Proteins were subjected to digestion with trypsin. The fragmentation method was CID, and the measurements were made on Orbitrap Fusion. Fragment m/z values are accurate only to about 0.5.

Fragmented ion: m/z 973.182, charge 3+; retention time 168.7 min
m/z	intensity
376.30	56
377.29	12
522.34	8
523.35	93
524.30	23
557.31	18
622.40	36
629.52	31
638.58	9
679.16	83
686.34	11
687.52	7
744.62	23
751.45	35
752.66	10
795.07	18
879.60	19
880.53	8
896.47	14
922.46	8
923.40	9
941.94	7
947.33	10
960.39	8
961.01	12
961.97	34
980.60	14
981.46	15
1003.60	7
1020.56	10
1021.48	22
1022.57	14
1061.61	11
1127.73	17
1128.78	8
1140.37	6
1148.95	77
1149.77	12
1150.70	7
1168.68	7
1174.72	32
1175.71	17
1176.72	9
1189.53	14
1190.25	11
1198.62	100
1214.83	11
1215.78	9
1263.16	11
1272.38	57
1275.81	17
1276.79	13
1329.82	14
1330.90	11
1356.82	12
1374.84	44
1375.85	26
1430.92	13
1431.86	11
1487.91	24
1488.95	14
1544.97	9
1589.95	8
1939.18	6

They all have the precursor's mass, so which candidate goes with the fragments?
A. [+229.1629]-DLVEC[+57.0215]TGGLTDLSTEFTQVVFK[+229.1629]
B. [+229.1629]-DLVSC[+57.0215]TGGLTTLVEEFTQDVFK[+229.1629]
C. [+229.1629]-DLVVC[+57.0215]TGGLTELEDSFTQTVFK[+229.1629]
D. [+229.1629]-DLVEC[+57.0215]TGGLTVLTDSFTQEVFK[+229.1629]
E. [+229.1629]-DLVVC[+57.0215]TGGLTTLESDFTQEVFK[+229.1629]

Option: D; peptide: [+229.1629]-DLVEC[+57.0215]TGGLTVLTDSFTQEVFK[+229.1629].

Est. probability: 0.99
What each peak is: y2 (523.35) | b11-H2O++ (679.16) | b19++ (1148.95) | y1 (376.30) | b11 (1374.84) | y3 (622.40) | y4 (751.45) | b9 (1174.72) | b11 13C (1375.85) | b12 (1487.91) | b12++ (744.62) | y2 13C (524.30) | y5 (879.60) | b3 (557.31) | b13++ (795.07) | b9 13C (1175.71) | b10 (1275.81) | y7 (1127.73) | y6 (980.60) | y9 (1329.82) | b12 13C (1488.95) | b10 13C (1276.79) | y10 (1430.92) | b11-H2O (1356.82) | y1 13C (377.29) | y10 13C (1431.86) | b4 (686.34) | b8 (1061.61) | y9 13C (1330.90) | y8 (1214.83) | b6 (947.33) | b10++ (638.58) | y8 13C (1215.78) | y5 13C (880.53) | y7 13C (1128.78)